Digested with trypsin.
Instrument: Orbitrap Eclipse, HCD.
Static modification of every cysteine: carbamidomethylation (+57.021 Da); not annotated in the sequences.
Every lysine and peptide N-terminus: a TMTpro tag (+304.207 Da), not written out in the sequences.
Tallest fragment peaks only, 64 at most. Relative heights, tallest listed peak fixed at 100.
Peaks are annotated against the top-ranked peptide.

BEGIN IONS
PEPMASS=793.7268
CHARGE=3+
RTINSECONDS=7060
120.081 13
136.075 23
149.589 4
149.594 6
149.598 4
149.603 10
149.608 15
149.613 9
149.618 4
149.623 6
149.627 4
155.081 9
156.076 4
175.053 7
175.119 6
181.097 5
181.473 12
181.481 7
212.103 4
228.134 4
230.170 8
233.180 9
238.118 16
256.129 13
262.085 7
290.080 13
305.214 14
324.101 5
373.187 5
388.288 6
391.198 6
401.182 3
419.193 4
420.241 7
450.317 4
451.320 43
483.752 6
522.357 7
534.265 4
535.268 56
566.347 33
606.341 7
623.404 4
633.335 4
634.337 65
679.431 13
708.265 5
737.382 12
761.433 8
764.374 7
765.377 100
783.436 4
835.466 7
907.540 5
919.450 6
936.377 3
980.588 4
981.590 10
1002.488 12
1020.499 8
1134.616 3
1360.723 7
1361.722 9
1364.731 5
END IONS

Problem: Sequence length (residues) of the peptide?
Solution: 15 residues.

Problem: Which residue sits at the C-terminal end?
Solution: K = lysine.

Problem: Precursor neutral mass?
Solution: The value is 2378.159 Da, the product of (m/z − 1.00728) and 3.

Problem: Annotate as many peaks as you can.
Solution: 136.075 -> Imm-Y, 155.081 -> PG internal, 238.118 -> PGT-H2O internal, 256.129 -> PGT internal, 262.085 -> CE-CO internal, 290.080 -> CE internal, 305.214 -> tag ion, 324.101 -> YC internal, 419.193 -> PGTY internal, 420.241 -> b1, 451.320 -> y1, 535.268 -> b2, 566.347 -> y2, 606.341 -> a3, 634.337 -> b3, 679.431 -> y3, 708.265 -> PGTYCE internal, 737.382 -> a4, 765.377 -> b4, 907.540 -> y5, 919.450 -> b6, 1002.488 -> b7-H2O, 1020.499 -> b7

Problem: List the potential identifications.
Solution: DDVMPGTYCEIDLDK 99%